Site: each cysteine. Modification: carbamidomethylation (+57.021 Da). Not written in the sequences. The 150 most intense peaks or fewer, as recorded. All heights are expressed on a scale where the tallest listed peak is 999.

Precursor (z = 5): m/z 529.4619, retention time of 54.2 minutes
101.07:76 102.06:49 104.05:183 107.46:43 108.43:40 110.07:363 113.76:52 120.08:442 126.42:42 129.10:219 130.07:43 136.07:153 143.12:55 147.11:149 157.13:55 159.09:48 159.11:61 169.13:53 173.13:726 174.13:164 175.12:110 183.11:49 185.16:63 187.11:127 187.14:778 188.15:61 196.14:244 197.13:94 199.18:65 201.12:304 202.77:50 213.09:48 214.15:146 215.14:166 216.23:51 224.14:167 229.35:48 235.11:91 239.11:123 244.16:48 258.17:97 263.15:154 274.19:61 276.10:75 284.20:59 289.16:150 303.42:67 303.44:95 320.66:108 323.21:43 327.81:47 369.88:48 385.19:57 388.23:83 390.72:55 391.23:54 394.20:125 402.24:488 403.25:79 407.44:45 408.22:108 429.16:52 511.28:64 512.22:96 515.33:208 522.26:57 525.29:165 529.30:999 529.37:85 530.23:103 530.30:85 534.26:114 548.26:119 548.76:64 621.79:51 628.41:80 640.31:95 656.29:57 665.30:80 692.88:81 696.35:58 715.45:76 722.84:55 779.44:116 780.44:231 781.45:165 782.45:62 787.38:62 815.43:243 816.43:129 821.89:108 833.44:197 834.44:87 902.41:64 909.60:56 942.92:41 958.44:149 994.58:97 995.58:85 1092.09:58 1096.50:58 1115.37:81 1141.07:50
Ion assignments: 187.14: a2, 120.08: imm(F), 110.07: imm(H), 215.14: b2, 525.29: y4, 263.15: y4++, 394.20: y6++, 175.12: y1, 320.66: y5++, 640.31: y5, 197.13: b2-H2O, 388.23: y3, 902.41: y7, 787.38: y6, 188.15: a2 iso1, 274.19: y2, 102.06: imm(E)
Top candidate: TILDDLRTEDHFSVVDFN[Deamidated]HNVR - 0.90
Elemental formula: C115H175N33O39
Matched intensity: 23%
Bond coverage: 8 of 21
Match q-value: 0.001
Residues whose order the peaks leave open: T1-I2, L3-V15

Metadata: The digesting enzyme was trypsin. Tandem mass spectra were obtained on Q Exactive HF-X.